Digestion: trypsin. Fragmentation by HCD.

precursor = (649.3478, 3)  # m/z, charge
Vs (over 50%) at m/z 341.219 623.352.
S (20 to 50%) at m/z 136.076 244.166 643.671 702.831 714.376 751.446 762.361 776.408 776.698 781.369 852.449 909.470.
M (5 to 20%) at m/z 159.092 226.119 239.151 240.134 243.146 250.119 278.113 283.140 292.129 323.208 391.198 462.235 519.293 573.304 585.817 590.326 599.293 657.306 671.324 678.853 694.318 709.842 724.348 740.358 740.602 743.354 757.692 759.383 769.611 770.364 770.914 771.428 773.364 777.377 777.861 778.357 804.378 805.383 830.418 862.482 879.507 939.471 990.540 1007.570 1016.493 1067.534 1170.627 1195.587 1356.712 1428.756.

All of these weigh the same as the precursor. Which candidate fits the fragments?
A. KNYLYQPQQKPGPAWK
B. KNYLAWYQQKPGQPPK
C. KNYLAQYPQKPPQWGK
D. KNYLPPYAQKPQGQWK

B
Matched fragment ions of the b and y series: 6 for A, 21 for B, 10 for C and 7 for D.

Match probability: 99%
Annotated peaks:
m/z 244.166: y2
m/z 341.219: y3
m/z 623.352: y6
m/z 751.446: y7
m/z 879.507: y8
m/z 1007.570: y9
m/z 1170.627: y10
m/z 585.817: y10^2+
m/z 1356.712: y11
m/z 678.853: y11^2+
m/z 714.376: y12^2+
m/z 770.914: y13^2+
m/z 852.449: y14^2+
m/z 909.470: y15^2+
m/z 243.146: b2
m/z 519.293: b4
m/z 590.326: b5
m/z 776.408: b6
m/z 939.471: b7
m/z 1067.534: b8
m/z 1195.587: b9
m/z 323.208: y3-18
m/z 862.482: y8-17
m/z 990.540: y9-17
m/z 226.119: b2-17
m/z 573.304: b5-17
m/z 759.383: b6-17
m/z 643.671: parent-17^3+
m/z 250.119: internal NY-28
m/z 278.113: internal NY
m/z 283.140: internal PGQ
m/z 292.129: internal YQ
m/z 391.198: internal NYL
m/z 462.235: internal NYLA
m/z 136.076: immonium Y
m/z 159.092: immonium W